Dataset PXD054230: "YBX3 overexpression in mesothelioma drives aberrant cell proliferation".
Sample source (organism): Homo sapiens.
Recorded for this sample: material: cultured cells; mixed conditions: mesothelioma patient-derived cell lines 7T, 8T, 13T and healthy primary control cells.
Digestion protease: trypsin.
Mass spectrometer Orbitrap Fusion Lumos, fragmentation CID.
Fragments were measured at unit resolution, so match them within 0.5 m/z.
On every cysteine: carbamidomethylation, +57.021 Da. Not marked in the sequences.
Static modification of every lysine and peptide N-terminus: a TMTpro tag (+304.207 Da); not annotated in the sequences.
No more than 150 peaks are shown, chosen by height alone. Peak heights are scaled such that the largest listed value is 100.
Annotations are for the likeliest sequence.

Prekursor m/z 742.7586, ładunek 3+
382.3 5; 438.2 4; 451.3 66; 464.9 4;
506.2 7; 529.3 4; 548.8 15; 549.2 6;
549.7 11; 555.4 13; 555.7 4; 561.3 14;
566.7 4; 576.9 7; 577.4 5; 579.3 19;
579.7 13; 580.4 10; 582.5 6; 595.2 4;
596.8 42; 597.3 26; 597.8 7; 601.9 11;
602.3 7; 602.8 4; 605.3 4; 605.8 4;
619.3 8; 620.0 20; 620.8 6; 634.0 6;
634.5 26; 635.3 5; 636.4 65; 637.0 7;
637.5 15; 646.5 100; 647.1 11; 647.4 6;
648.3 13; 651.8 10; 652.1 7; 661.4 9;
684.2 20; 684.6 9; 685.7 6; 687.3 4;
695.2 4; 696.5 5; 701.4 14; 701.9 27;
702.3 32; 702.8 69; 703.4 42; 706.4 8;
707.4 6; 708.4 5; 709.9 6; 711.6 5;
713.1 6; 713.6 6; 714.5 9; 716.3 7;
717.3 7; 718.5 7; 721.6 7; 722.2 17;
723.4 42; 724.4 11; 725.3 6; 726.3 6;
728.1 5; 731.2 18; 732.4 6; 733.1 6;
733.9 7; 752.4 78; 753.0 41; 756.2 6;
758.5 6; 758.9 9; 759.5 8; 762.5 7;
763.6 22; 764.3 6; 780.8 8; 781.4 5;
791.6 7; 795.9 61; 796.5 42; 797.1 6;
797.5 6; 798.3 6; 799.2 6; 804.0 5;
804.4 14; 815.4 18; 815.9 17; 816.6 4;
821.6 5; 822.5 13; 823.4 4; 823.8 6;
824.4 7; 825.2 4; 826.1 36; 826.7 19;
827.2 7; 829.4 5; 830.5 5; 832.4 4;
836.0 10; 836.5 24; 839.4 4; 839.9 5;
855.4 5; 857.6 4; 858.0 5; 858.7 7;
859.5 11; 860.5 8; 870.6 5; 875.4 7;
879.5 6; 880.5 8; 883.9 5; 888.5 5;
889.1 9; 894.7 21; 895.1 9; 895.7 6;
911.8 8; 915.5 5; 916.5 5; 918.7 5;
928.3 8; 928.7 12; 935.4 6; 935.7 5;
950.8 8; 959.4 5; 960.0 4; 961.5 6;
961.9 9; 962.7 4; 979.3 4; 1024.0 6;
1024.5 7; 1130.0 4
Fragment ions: 451.3 y1 | 579.3 y2 | 636.4 y3 | 723.4 y4 | 822.5 y5 | 596.8 b8++ | 646.5 b9++ | 702.8 b10++ | 752.4 b11++ | 795.9 b12++ | 706.4 y4-NH3 | 804.4 y5-H2O | 561.3 b7++ or y2-H2O | 724.4 y4 M+1 | 823.4 y5 M+1
Top hit: DMSIQELAVLVSGQK, 90%
Mods: only the fixed ones
Formula: C85[13C]14H170N20[15N]4O30S
Calculated mass: 2225.2586 Da
Mass error: -2.1 ppm
Bond coverage: 7 of 14
From protein: Periplakin (PPL, O60437)
Location: 1742-1756
Species: Homo sapiens